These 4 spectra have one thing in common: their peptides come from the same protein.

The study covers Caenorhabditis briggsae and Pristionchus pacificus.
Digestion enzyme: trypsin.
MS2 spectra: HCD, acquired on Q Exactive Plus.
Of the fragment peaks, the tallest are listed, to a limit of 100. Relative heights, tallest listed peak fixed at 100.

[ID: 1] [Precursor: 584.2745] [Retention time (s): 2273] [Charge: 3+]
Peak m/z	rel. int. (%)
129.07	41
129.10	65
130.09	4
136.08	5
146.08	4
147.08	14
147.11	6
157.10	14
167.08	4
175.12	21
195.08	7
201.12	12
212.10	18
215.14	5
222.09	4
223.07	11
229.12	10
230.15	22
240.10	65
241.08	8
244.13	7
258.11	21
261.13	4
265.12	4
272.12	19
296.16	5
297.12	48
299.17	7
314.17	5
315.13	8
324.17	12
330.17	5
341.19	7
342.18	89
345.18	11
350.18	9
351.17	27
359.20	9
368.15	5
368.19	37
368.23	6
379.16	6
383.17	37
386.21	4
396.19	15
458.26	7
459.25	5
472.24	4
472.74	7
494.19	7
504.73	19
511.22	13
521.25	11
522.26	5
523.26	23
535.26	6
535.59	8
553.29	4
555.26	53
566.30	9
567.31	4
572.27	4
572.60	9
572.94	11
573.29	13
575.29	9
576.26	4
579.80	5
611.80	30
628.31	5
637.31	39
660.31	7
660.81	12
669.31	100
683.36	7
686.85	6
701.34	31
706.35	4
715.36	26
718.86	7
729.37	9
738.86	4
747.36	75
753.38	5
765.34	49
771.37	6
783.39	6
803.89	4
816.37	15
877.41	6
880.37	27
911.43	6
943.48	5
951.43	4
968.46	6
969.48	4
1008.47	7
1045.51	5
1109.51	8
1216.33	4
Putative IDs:
- EQGVDITKDPM(ox)AM(ox)QR (prob. 99%)
Peak assignments: 129.10 int(GV-CO) | 157.10 int(GV) | 175.12 y1+ | 201.12 int(DI-CO) | 215.14 int(IT) | 229.12 int(DI) | 230.15 int(TK) | 240.10 b2-H2O+ | 241.08 b2-NH3+ | 244.13 int(KD) | 258.11 b2+ | 261.13 y4++ | 272.12 int(GVD) | 297.12 b3-H2O+ | 315.13 b3+ | 330.17 int(DIT) | 345.18 int(TKD) | 383.17 y6++ | 396.19 b4-H2O+ | 458.26 int(DITK) | 472.74 y8-CH4SO++ | 504.73 y8++ | 511.22 b5-H2O+ | 521.25 y4+ | 523.26 y9-CH4SO++ | 555.26 y9++ | 579.80 y10-CH4SO++ | 611.80 y10++ | 637.31 y11-CH4SO++ | 660.31 y11-H2O++ | 669.31 y11++ | 686.85 y12-CH4SO++ | 701.34 y6-CH4SO+ | 715.36 y13-CH4SO++ | 718.86 y12++ | 747.36 y13++ | 765.34 y6+ | 816.37 y7-CH4SO+ | 880.37 y7+ | 1008.47 y8+ | 1045.51 y9-CH4SO+ | 1109.51 y9+

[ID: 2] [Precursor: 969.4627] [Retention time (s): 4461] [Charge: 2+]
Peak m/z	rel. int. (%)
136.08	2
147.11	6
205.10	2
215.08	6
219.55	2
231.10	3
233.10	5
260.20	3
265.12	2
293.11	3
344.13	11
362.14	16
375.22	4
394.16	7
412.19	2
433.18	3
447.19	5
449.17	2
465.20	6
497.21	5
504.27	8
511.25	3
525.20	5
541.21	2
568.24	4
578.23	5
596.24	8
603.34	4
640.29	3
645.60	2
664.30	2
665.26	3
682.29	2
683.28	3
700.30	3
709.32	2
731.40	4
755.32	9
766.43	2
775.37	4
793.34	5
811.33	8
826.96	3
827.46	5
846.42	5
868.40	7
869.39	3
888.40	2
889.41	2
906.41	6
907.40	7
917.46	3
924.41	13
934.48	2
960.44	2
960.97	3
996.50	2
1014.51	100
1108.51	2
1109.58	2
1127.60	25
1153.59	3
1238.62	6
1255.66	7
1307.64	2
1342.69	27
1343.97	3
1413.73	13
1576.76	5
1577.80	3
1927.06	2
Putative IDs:
- MTEYASQLPADQVEDIK (prob. 99%)
Peak assignments: 136.08 immonium Y | 147.11 y1+ | 205.10 a2+ | 215.08 b2-H2O+ | 231.10 int(TE) | 233.10 b2+ | 260.20 y2+ | 265.12 int(EY-CO) | 293.11 int(EY) | 344.13 b3-H2O+ | 362.14 b3+ | 375.22 y3+ | 394.16 int(TEY) | 412.19 int(PADQ) | 465.20 int(TEYA) | 497.21 a4+ | 504.27 y4+ | 511.25 int(PADQV) | 525.20 b4+ | 568.24 a5+ | 578.23 b5-H2O+ | 596.24 b5+ | 603.34 y5+ | 640.29 int(PADQVE) | 665.26 b6-H2O+ | 683.28 b6+ | 731.40 y6+ | 811.33 b7+ | 846.42 y7+ | 906.41 b8-H2O+ | 907.40 b8-NH3+ | 917.46 y8+ | 924.41 b8+ | 996.50 y9-H2O+ | 1014.51 y9+ | 1109.58 y10-H2O+ | 1127.60 y10+ | 1238.62 y11-NH3+ | 1255.66 y11+ | 1342.69 y12+ | 1413.73 y13+

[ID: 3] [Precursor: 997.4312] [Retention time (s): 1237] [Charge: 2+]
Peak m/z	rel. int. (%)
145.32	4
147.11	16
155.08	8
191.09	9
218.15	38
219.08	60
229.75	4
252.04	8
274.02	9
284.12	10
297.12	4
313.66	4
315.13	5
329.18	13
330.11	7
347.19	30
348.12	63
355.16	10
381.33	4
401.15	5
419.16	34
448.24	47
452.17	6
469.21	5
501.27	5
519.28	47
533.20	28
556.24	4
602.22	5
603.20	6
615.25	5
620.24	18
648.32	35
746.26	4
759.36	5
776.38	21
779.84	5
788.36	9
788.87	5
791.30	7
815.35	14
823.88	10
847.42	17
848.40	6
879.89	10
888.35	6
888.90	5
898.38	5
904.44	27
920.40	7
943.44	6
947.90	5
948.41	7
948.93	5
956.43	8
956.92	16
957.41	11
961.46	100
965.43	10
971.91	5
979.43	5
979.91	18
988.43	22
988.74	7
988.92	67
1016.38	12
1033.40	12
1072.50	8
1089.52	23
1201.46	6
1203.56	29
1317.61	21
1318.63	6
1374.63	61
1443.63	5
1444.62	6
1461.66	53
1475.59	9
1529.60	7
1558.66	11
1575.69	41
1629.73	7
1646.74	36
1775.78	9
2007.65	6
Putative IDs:
- M(ox)AEANSGNNQGGAQEATEAK (prob. 99%)
Peak assignments: 147.11 y1+ | 155.08 b2-CH4SO+ | 191.09 a2+ | 218.15 y2+ | 219.08 b2+ | 284.12 b3-CH4SO+ | 297.12 int(EAN-H2O) | 315.13 int(EAN) | 329.18 y3-H2O+ | 330.11 b3-H2O+ | 347.19 y3+ | 348.12 b3+ | 355.16 b4-CH4SO+ | 401.15 b4-H2O+ | 419.16 b4+ | 448.24 y4+ | 469.21 b5-CH4SO+ | 501.27 y5-H2O+ | 519.28 y5+ | 533.20 b5+ | 556.24 b6-CH4SO+ | 602.22 b6-H2O+ | 603.20 b6-NH3+ | 620.24 b6+ | 648.32 y6+ | 759.36 y7-NH3+ | 776.38 y7+ | 779.84 y16-NH3++ | 788.36 y16++ | 791.30 b8+ | 815.35 y17-NH3++ | 823.88 y17++ | 847.42 y8+ | 879.89 y18-NH3++ | 904.44 y9+ | 961.46 y10+ | 965.43 p-CH4SO++ | 988.43 p-H2O++ | 988.92 p-NH3++ | 1016.38 b10-NH3+ | 1033.40 b10+ | 1072.50 y11-NH3+ | 1089.52 y11+ | 1201.46 b13-NH3+ | 1203.56 y12+ | 1317.61 y13+ | 1374.63 y14+ | 1443.63 y15-H2O+ | 1444.62 y15-NH3+ | 1461.66 y15+ | 1475.59 b15+ | 1529.60 b16-NH3+ | 1558.66 y16-NH3+ | 1575.69 y16+ | 1629.73 y17-NH3+ | 1646.74 y17+ | 1775.78 y18+

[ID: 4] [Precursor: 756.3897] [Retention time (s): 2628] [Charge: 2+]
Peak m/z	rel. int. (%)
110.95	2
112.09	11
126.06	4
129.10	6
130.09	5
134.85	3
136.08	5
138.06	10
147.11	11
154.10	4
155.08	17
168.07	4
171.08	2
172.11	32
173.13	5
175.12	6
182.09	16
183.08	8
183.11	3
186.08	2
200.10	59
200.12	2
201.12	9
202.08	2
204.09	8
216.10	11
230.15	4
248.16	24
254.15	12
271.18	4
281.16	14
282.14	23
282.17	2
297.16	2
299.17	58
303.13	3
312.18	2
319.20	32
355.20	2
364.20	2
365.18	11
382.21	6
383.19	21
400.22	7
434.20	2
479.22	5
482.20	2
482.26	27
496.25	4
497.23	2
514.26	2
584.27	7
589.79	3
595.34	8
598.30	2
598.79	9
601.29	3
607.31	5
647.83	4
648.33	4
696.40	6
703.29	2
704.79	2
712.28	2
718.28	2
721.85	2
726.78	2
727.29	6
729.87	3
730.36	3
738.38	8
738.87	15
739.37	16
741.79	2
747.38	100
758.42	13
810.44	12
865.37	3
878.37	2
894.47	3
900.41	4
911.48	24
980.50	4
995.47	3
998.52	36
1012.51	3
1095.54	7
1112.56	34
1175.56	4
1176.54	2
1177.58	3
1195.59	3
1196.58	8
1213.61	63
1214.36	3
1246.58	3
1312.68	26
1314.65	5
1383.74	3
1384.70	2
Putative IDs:
- QAVTNSTNTLYATK (prob. 99%)
Peak assignments: 129.10 y1-H2O+ | 130.09 y1-NH3+ | 136.08 immonium Y | 147.11 y1+ | 172.11 a2+ | 173.13 int(VT-CO) | 182.09 b2-H2O+ | 183.08 b2-NH3+ | 183.11 int(VT-H2O) | 200.10 b2+ | 201.12 int(VT) | 202.08 int(NS) | 216.10 int(TN) | 230.15 y2-H2O+ | 248.16 y2+ | 271.18 a3+ | 281.16 b3-H2O+ | 282.14 b3-NH3+ | 299.17 b3+ | 303.13 int(TNS) | 319.20 y3+ | 382.21 b4-H2O+ | 383.19 b4-NH3+ | 400.22 b4+ | 482.26 y4+ | 496.25 b5-H2O+ | 497.23 b5-NH3+ | 514.26 b5+ | 584.27 b6-NH3+ | 595.34 y5+ | 598.30 y11-H2O++ | 598.79 y11-NH3++ | 601.29 b6+ | 607.31 y11++ | 647.83 y12-H2O++ | 648.33 y12-NH3++ | 747.38 p-H2O++ | 810.44 y7+ | 900.41 b9-NH3+ | 911.48 y8+ | 980.50 y9-H2O+ | 998.52 y9+ | 1012.51 b10-H2O+ | 1095.54 y10-NH3+ | 1112.56 y10+ | 1175.56 b11-H2O+ | 1195.59 y11-H2O+ | 1196.58 y11-NH3+ | 1213.61 y11+ | 1312.68 y12+

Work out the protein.
Hsp-6 (WBGene00094658, A0A2A6BZN4, Pristionchus pacificus).

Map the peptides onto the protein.
QAVTNSTNTLYATK (82-95), EQGVDITKDPMAMQR (267-281), MTEYASQLPADQVEDIK (570-586), MAEANSGNNQGGAQEATEAK (628-647).

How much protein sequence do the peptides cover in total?
10% of the sequence (66 out of 654 residues).